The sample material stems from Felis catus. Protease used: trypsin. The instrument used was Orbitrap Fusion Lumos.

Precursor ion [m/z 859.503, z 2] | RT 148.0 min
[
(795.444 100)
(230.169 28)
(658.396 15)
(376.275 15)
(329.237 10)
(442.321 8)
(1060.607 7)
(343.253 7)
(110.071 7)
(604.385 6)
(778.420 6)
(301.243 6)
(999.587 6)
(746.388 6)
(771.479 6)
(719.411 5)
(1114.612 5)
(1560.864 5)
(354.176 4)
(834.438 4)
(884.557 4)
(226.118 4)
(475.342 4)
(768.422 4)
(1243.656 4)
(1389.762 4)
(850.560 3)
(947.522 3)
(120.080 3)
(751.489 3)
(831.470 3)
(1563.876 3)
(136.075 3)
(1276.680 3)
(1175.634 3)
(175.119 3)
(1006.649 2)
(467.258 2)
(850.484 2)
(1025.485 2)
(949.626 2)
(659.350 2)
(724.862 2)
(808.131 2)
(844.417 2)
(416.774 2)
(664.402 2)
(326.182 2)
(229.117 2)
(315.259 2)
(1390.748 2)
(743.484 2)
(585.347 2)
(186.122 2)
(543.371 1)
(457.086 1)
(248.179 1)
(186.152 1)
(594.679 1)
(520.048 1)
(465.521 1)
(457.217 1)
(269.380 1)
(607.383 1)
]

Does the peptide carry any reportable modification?
Yes, modified as follows: a TMT 6/10/11-plex tag on the N-terminus and a TMT 6/10/11-plex tag on K11.

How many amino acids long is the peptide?
It contains 11 residues.

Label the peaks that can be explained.
230.169 tag ion
301.243 a1
329.237 b1
376.275 y1
442.321 b2
475.342 y2
543.371 b3
604.385 y3
658.396 b4
719.411 y4
743.484 a5
771.479 b5
834.438 y5
884.557 b6
947.522 y6
999.587 b7
1060.607 y7
1114.612 b8
1175.634 y8
1243.656 b9
1276.680 y9
1389.762 y10

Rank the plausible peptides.
(tmt)-VLTDLIDDEVK(tmt)
Assignment confidence: 0.99